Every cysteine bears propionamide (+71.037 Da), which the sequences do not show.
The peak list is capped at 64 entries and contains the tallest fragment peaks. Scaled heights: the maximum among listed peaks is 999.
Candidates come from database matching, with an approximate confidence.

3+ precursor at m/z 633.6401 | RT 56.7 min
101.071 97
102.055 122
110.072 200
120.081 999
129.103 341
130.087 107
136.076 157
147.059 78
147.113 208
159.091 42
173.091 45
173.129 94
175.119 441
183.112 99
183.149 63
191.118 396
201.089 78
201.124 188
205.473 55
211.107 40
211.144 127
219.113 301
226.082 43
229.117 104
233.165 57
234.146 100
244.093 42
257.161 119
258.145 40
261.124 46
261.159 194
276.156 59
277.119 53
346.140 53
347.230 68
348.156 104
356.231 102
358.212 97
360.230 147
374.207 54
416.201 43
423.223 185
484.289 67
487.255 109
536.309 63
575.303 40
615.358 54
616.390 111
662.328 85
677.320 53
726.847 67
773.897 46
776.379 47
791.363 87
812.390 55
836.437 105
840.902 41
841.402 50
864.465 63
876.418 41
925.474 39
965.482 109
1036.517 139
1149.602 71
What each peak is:
- 147.113: y1+ +K
- 234.146: y2+ +S
- 347.230: y3+ +L
- 484.289: y4+ +H
- 836.437: y7+ +SHQ
- 965.482: y8+ +E
- 1036.517: y9+ +A
- 1149.602: y10+ +L
- 575.303: y10++
- 662.328: y11++ +C
- 726.847: y12++ +E
- 776.379: y13++ +V
- 840.902: y14++ +E
- 876.418: y15++ +A
- 219.113: b2+ +FA
- 348.156: b3+ +E
- 129.103: y1-H2O+
- 130.087: y1-NH3+
- 191.118: a2+
- 173.091: internal-AE-CO
- 173.129: internal-LS-CO
- 183.112: internal-LS-H2O
- 201.089: internal-AE
- 201.124: internal-LS
- 211.107: internal-EV-H2O
- 229.117: internal-EV
- 101.071: imm(Q)
- 102.055: imm(E)
- 110.072: imm(H)
- 120.081: imm(F)
- 841.402: y14++ iso1
Match: FAEVECLAESHQHLSK
Est. probability: 99%
Other contenders: none
Theoretical neutral mass: 1897.8992 Da | Precursor error: -0.4 ppm | Bond coverage: 13 of 15 | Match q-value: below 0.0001 | Protein's organism: Homo sapiens | Neutral mass: 1897.898 Da | Residues the ladder does not order: S10-Q12

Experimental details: Organism: Homo sapiens. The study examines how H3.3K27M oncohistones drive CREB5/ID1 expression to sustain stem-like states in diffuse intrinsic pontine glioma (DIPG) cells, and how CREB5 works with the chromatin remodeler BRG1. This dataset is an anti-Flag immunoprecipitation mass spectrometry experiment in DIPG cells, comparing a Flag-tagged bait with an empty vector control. Proteolytic enzyme: trypsin. The instrument in this experiment was Q Exactive HF; ions were fragmented by HCD.